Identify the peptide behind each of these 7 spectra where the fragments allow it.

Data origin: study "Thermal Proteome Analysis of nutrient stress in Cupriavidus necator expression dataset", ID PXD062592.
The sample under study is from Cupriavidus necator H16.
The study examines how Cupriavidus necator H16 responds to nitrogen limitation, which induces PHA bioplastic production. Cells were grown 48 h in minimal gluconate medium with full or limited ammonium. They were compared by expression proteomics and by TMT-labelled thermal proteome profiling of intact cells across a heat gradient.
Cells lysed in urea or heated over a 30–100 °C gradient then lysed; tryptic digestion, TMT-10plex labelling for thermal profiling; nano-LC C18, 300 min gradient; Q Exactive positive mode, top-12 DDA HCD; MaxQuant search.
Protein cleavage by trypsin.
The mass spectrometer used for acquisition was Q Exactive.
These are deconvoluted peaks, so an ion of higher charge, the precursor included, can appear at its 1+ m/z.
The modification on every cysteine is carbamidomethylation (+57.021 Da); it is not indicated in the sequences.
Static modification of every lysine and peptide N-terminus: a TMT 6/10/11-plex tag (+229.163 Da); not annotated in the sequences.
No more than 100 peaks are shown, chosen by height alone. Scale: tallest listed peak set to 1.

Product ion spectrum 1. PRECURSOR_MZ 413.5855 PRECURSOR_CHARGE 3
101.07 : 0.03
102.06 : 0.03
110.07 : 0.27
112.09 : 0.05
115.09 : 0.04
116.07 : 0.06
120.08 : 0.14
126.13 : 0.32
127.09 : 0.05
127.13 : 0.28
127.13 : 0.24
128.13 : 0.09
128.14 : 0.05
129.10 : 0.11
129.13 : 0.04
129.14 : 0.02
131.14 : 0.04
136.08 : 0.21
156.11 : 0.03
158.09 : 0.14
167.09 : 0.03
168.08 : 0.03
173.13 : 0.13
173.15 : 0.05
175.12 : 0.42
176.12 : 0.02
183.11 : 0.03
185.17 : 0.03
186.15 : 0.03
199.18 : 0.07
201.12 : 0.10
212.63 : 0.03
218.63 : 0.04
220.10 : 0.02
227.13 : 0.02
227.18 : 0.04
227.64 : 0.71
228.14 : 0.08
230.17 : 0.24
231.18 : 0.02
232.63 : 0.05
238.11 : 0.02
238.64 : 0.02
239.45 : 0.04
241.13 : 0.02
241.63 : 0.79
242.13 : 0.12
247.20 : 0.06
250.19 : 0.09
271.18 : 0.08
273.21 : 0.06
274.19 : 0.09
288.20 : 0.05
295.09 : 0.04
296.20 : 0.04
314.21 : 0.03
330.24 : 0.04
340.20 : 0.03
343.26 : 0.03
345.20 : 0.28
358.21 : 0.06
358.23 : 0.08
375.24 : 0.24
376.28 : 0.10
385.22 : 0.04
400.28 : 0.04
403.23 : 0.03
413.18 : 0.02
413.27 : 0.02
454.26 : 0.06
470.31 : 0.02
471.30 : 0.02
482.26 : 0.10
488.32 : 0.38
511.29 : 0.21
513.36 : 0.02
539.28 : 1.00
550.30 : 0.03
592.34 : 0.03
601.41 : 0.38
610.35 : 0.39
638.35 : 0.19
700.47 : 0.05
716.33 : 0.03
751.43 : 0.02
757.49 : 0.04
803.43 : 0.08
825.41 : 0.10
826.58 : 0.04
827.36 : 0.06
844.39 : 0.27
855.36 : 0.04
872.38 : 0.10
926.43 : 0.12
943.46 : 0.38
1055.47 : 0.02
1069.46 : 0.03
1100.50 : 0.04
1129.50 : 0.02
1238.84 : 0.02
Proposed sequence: DHGVLLSIR, probability 99%
Elemental formula: C52[13C]4H96N15[15N]O15
Protein: FAD-binding oxidoreductase (H16_A0996, Q0KCY2)
Protein's organism: Cupriavidus necator
Stretches of unproven order: none
What each peak is: b(3) 539.28, b(2)^2 241.63, y(1) 175.12, a(4) 610.35, y(5) 601.41, y(4) 488.32, tag reporter 126.13, tag reporter 127.13, b(1) 345.20, immonium H 110.07, tag reporter 127.13, whole tag 230.17, y(3) 375.24, a(3) 511.29, b(4) 638.35, y(1)-17 158.09, LS-28 internal 173.13, b(2)^2 iso1 242.13, LS internal 201.12, b(2) 482.26, tag reporter 128.13, y(2)-17 271.18, LL-28 internal 199.18, y(3)-17 358.21, a(2) 454.26, tag reporter 128.14, immonium R-17 112.09, b(2)-18^2 232.63, y(2) 288.20, y(6) 700.47, y(7) 757.49, LLS-18 internal 296.20, tag reporter 131.14, LL internal 227.18, tag reporter 129.13, LLS internal 314.21, LS-18 internal 183.11, y(4)-17 471.30, b(5) 751.43, whole tag iso1 231.18, y(4)-18 470.31, tag reporter 129.14, y(1) iso1 176.12

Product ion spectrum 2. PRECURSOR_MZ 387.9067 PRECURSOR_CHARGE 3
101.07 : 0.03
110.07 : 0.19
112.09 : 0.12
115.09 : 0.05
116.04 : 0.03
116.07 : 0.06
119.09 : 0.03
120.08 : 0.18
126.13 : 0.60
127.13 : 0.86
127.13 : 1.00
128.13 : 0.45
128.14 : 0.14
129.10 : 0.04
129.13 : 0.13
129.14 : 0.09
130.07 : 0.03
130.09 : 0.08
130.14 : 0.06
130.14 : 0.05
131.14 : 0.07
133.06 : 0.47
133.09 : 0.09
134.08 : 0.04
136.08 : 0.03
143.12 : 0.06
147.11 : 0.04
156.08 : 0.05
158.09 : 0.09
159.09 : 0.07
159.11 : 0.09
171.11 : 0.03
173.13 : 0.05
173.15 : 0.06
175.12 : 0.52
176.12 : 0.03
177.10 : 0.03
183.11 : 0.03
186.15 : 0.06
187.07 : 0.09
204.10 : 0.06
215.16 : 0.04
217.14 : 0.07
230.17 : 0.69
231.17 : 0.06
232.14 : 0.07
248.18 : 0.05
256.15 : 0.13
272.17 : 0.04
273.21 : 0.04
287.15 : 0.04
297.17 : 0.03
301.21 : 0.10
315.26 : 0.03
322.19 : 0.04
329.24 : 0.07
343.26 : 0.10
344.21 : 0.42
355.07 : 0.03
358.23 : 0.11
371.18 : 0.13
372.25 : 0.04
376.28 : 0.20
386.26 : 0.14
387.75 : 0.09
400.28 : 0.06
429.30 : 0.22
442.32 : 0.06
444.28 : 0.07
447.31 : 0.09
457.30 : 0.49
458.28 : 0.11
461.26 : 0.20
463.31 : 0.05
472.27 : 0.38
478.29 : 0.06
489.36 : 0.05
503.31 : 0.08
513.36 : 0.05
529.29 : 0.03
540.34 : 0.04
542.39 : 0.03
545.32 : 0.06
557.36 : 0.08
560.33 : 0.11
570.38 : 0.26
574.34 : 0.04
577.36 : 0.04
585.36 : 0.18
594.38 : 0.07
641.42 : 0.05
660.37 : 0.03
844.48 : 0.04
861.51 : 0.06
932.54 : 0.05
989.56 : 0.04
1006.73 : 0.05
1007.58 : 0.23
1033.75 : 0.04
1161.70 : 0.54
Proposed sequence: AGNLVFRR, probability 85%
Elemental formula: C49[13C]4H89N16[15N]O12
Protein: CoA transferase subunit A (H16_A1331, Q0KC00)
Protein's organism: Cupriavidus necator
Stretches of unproven order: F6-R7
What each peak is: tag reporter 127.13, tag reporter 127.13, whole tag 230.17, tag reporter 126.13, precursor 1161.70, y(1) 175.12, tag reporter 128.13, b(3) 472.27, y(3)-17 461.26, immonium F 120.08, b(4) 585.36, tag reporter 128.14, tag reporter 129.13, immonium R-17 112.09, y(4)-17 560.33, b(2) 358.23, b(1) 301.21, tag reporter 129.14, y(1)-17 158.09, a(4) 557.36, a(3) 444.28, tag reporter 131.14, y(7) 861.51, y(3) 478.29, tag reporter 130.14, whole tag iso1 231.17, tag reporter 130.14, a(1) 273.21, y(7)-17 844.48, y(4) 577.36, y(1) iso1 176.12

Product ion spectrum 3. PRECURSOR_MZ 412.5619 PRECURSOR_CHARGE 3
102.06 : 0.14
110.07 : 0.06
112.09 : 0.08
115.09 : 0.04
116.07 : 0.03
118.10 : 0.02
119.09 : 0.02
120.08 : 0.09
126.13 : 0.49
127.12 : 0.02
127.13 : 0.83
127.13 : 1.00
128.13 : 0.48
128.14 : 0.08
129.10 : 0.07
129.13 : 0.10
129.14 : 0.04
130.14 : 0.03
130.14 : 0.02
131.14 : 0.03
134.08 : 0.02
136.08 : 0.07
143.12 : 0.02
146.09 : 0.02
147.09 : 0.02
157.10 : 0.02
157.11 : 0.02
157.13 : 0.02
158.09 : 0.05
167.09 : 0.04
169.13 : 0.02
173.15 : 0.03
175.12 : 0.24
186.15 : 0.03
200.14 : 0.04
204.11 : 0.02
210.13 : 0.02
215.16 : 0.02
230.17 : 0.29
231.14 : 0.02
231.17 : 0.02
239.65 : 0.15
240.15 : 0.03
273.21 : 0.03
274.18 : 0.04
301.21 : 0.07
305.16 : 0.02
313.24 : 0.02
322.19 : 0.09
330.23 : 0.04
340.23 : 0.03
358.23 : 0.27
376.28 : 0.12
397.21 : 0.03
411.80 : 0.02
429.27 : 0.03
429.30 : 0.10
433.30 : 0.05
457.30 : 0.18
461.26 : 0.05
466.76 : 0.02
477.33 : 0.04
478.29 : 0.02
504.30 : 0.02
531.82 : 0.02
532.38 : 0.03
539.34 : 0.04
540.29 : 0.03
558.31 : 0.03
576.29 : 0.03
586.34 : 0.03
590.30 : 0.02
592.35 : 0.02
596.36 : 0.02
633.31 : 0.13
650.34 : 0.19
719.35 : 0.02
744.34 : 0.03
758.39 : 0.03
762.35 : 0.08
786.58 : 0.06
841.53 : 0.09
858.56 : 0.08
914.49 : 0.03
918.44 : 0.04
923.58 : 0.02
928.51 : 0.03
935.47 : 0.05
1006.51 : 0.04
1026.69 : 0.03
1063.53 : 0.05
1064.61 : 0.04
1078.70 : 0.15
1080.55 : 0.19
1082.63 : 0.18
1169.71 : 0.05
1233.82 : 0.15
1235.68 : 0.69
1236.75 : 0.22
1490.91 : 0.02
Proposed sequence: AGVEGDRFR, probability 95%
Elemental formula: C50[13C]4H87N16[15N]O16
Protein: 7-cyano-7-deazaguanine synthase (queC, Q0K7W8)
Protein's organism: Cupriavidus necator
Stretches of unproven order: G5-D6
What each peak is: tag reporter 127.13, tag reporter 127.13, precursor 1235.68, tag reporter 126.13, tag reporter 128.13, whole tag 230.17, b(2) 358.23, y(1) 175.12, y(5) 650.34, b(3) 457.30, y(3)^2 239.65, immonium E 102.06, y(5)-17 633.31, a(3) 429.30, tag reporter 129.13, immonium F 120.08, y(2) 322.19, tag reporter 128.14, immonium R-17 112.09, y(6)-17 762.35, b(1) 301.21, y(8) 935.47, y(1)-17 158.09, y(3)-17 461.26, y(8)-17 918.44, tag reporter 129.14, a(2) 330.23, b(7) 914.49, b(4) 586.34, a(1) 273.21, b(6) 758.39, tag reporter 131.14, y(3)^2 iso1 240.15, tag reporter 130.14, y(4)-17 576.29, tag reporter 130.14, y(3)-17^2 231.14, tag reporter 127.12, y(3) 478.29, y(2)-17 305.16, whole tag iso1 231.17, y(1)-18 157.11

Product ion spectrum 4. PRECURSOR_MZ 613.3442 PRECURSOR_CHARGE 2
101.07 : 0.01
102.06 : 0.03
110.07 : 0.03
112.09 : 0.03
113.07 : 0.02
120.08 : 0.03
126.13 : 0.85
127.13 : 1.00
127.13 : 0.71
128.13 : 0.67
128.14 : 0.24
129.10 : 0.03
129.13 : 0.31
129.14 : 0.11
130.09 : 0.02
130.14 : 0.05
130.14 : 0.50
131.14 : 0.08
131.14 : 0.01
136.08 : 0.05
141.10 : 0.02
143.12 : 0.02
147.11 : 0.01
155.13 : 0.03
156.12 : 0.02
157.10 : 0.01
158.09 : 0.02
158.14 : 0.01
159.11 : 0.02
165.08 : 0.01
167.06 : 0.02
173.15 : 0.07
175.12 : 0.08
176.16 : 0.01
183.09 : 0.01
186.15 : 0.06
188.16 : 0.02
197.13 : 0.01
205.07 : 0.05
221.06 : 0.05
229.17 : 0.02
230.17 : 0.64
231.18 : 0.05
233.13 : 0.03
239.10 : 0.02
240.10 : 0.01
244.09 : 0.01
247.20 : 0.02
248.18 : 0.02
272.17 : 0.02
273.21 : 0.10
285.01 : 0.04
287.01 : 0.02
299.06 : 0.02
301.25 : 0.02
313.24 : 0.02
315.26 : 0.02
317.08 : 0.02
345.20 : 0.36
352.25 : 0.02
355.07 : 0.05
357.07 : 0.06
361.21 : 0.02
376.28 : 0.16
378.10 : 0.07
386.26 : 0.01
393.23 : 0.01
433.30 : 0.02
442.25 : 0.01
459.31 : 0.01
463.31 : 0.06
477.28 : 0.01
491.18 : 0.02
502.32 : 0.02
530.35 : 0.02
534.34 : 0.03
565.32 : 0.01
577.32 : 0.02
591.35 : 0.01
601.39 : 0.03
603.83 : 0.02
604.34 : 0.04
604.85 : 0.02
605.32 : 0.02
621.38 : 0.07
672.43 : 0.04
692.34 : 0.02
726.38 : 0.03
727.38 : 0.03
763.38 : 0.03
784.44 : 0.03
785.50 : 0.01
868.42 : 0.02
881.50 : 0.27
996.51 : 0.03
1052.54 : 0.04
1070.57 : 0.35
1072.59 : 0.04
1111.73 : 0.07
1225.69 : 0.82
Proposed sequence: DPYSASK, probability 90%
Elemental formula: C49[13C]8H90N10[15N]2O17
Protein: CDP-glucose 4,6-dehydratase (rfbG, Q0K7P9)
Protein's organism: Cupriavidus necator
Stretches of unproven order: none
What each peak is: tag reporter 127.13, tag reporter 126.13, precursor 1225.69, tag reporter 127.13, tag reporter 128.13, whole tag 230.17, tag reporter 130.14, b(1) 345.20, tag reporter 129.13, y(6) 881.50, tag reporter 128.14, y(1) 376.28, tag reporter 129.14, tag reporter 131.14, y(4) 621.38, y(2) 463.31, tag reporter 130.14, immonium Y 136.08, whole tag iso1 231.18, precursor-18^2 604.34, y(3) 534.34, y(5) 784.44, b(5) 763.38, a(3) 577.32, b(3) 605.32, b(4) 692.34, tag reporter 131.14, b(2) 442.25

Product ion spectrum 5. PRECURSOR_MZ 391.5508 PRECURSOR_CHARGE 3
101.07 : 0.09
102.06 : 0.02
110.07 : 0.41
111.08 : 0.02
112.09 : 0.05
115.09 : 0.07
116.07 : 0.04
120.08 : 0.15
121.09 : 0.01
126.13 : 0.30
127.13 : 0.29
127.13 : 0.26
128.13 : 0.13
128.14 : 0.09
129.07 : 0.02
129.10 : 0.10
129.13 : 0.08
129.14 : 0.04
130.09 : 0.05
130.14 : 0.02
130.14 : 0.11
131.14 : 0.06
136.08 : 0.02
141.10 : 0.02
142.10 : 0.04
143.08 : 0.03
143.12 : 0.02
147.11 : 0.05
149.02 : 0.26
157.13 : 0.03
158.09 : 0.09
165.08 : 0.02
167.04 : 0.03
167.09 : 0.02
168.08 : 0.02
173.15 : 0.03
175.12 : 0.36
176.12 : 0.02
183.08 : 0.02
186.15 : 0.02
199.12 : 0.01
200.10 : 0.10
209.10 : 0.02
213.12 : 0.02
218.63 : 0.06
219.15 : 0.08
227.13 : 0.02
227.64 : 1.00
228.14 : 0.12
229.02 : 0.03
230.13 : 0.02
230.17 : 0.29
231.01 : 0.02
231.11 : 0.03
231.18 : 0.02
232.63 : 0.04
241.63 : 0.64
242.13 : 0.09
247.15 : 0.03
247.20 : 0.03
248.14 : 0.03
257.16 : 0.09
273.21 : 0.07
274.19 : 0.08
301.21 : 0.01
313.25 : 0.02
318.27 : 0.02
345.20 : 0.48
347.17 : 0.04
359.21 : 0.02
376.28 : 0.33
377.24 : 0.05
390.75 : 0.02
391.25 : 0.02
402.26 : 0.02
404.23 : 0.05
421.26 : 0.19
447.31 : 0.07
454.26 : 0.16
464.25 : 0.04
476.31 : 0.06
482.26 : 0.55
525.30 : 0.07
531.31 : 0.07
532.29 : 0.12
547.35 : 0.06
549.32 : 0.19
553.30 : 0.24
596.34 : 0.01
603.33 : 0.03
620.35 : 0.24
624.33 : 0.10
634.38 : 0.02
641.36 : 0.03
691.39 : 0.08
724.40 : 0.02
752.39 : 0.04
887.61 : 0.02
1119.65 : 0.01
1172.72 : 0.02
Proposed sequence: DHAAQFVR, probability 98%
Elemental formula: C49[13C]4H82N15[15N]O14
Protein: Pyruvate dehydrogenase E1 component subunit alpha (bkdA1, Q0JZ09)
Protein's organism: Cupriavidus necator
Stretches of unproven order: none
What each peak is: b(2)^2 241.63, b(2) 482.26, b(1) 345.20, immonium H 110.07, y(1) 175.12, tag reporter 126.13, tag reporter 127.13, whole tag 230.17, tag reporter 127.13, y(5) 620.35, b(3) 553.30, y(3) 421.26, y(4) 549.32, a(2) 454.26, immonium F 120.08, tag reporter 128.13, y(4)-17 532.29, tag reporter 130.14, AQ internal 200.10, b(4) 624.33, tag reporter 128.14, b(2)^2 iso1 242.13, immonium Q 101.07, y(2)-17 257.16, y(1)-17 158.09, tag reporter 129.13, y(2) 274.19, FV-28 internal 219.15, y(6) 691.39, a(3) 525.30, y(4)-18 531.31, AA-28 internal 115.09, tag reporter 131.14, y(3)-17 404.23, immonium R-17 112.09, tag reporter 129.14, b(2)-18^2 232.63, AQF internal 347.17, b(2)-18 464.25, b(5) 752.39, y(5)-17 603.33, FV internal 247.15, AA internal 143.08, tag reporter 130.14, immonium H iso1 111.08, whole tag iso1 231.18, y(1) iso1 176.12, a(5) 724.40, HA internal 209.10, immonium F iso1 121.09, a(4) 596.34

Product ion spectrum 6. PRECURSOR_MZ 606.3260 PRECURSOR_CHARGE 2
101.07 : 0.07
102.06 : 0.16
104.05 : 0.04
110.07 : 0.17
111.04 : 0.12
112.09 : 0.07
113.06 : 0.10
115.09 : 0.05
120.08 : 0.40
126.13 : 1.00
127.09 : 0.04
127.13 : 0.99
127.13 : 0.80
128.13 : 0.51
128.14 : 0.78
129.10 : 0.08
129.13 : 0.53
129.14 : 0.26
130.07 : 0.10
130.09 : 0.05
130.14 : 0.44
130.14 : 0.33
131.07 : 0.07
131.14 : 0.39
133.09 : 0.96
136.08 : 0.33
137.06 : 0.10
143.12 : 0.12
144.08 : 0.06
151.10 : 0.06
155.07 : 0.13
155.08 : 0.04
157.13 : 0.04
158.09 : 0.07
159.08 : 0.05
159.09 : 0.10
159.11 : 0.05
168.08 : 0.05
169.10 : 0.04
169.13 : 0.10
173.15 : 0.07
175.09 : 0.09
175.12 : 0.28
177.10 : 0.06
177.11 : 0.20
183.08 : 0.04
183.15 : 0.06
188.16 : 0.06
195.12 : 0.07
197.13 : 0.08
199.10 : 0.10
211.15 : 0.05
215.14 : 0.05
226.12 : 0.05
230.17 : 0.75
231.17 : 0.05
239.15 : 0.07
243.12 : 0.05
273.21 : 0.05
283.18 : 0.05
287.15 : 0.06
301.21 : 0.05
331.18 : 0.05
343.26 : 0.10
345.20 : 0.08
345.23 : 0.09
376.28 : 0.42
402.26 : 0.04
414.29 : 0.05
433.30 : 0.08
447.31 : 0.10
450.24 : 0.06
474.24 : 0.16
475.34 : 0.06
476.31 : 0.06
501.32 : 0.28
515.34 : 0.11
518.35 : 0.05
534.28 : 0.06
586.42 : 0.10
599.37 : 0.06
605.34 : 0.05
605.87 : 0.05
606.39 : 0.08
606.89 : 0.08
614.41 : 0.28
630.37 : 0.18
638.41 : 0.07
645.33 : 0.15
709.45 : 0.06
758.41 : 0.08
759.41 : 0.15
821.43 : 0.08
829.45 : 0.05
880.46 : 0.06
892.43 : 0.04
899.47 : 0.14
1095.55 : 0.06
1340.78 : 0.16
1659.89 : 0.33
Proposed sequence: none found

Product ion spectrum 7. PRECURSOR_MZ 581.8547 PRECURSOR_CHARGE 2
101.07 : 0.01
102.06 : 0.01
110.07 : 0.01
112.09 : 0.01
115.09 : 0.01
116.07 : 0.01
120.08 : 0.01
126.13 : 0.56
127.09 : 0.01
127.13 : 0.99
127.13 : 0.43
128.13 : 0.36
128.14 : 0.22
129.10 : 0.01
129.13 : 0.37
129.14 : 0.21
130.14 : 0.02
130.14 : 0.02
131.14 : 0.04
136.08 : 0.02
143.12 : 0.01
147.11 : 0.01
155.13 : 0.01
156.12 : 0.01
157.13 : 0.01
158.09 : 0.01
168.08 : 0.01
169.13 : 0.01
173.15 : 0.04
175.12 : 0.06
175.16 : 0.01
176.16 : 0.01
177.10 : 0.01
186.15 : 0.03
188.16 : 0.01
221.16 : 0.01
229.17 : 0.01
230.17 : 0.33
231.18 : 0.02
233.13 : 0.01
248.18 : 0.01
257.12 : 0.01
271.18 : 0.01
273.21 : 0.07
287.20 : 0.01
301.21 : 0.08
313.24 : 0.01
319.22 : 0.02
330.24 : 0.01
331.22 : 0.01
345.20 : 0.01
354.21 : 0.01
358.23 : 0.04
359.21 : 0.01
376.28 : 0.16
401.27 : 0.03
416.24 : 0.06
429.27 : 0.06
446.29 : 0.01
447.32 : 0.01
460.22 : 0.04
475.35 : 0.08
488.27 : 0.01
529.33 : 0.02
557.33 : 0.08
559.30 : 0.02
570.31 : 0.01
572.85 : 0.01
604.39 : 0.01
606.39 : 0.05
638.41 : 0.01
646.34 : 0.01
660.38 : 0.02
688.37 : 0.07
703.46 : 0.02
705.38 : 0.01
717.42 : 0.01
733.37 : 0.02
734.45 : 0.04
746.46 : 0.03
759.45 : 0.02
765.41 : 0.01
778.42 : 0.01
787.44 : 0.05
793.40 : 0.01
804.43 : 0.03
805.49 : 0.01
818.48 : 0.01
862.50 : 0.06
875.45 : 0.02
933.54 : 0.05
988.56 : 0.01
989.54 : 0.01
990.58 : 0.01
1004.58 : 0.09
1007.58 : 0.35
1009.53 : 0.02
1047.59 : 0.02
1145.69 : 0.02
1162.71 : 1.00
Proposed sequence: AGAQMVK, probability 85%
Elemental formula: C45[13C]8H93N11[15N]2O13S
Protein: 3-methyl-2-oxobutanoate hydroxymethyltransferase (panB, Q0K762)
Protein's organism: Cupriavidus necator
Stretches of unproven order: none
What each peak is: precursor 1162.71, tag reporter 127.13, tag reporter 126.13, tag reporter 127.13, tag reporter 129.13, tag reporter 128.13, whole tag 230.17, tag reporter 128.14, tag reporter 129.14, y(1) 376.28, y(2) 475.35, b(4) 557.33, b(1) 301.21, b(5) 688.37, a(1) 273.21, y(6) 862.50, b(3) 429.27, b(6) 787.44, y(3) 606.39, tag reporter 131.14, y(4) 734.45, b(2) 358.23, a(3) 401.27, tag reporter 130.14, tag reporter 130.14, a(4) 529.33, whole tag iso1 231.18, a(5) 660.38, a(6) 759.45, y(4)-17^2 359.21, GAQ internal 257.12, y(4)-17 717.42, precursor-18^2 572.85, immonium Q 101.07, a(2) 330.24